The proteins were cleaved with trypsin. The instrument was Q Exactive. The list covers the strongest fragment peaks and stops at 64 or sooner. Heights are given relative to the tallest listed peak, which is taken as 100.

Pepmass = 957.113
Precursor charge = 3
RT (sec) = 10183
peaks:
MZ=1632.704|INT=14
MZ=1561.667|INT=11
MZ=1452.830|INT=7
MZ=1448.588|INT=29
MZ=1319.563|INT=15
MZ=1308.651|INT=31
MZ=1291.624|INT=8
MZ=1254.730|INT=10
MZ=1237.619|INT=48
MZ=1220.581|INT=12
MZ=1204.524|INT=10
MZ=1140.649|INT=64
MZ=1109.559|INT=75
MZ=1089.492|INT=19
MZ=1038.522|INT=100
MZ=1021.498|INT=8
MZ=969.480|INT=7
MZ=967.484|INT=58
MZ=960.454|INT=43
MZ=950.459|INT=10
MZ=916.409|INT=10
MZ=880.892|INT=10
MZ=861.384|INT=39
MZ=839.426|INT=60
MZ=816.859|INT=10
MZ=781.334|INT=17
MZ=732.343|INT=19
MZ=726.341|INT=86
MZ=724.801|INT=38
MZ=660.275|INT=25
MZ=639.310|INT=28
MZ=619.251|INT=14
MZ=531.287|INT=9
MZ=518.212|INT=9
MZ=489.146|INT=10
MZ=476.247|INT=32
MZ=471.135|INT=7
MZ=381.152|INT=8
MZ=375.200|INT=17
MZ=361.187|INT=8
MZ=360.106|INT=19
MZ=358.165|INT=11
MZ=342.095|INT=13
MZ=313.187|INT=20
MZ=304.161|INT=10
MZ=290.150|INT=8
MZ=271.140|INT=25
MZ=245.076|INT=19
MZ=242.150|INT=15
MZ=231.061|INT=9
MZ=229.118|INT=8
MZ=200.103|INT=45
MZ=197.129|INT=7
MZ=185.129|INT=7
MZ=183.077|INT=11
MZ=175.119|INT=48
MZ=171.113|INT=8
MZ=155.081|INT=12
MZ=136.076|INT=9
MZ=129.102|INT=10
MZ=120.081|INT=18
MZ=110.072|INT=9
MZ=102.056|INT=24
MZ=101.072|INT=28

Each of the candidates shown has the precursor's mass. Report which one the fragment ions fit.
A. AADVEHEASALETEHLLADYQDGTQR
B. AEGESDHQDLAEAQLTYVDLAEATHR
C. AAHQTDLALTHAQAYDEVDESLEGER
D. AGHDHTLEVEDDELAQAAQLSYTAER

Answer: D
Per candidate, the matched b and y ions number 1 for A, 1 for B, 3 for C and 29 for D.

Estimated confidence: 99%
Explained peaks: 175.119 -> y1 | 304.161 -> y2 | 375.200 -> y3 | 476.247 -> y4 | 639.310 -> y5 | 726.341 -> y6 | 839.426 -> y7 | 967.484 -> y8 | 1038.522 -> y9 | 1109.559 -> y10 | 1237.619 -> y11 | 1308.651 -> y12 | 381.152 -> b4 | 518.212 -> b5 | 732.343 -> b7 | 861.384 -> b8 | 960.454 -> b9 | 1089.492 -> b10 | 1204.524 -> b11 | 1319.563 -> b12 | 660.275 -> b12²⁺ | 1448.588 -> b13 | 724.801 -> b13²⁺ | 1561.667 -> b14 | 781.334 -> b14²⁺ | 1632.704 -> b15 | 816.859 -> b15²⁺ | 880.892 -> b16²⁺ | 916.409 -> b17²⁺ | 950.459 -> y8-NH3 | 1021.498 -> y9-NH3 | 1220.581 -> y11-NH3 | 1291.624 -> y12-NH3 | 101.072 -> a2 | 185.129 -> internal LA | 200.103 -> internal AQ | 229.118 -> internal EV | 231.061 -> internal DD | 242.150 -> internal QL | 245.076 -> internal ED | 271.140 -> internal AQA | 313.187 -> internal LAQ | 342.095 -> internal EDD-H2O | 360.106 -> internal EDD | 489.146 -> internal EDDE | 102.056 -> immonium E | 110.072 -> immonium H | 136.076 -> immonium Y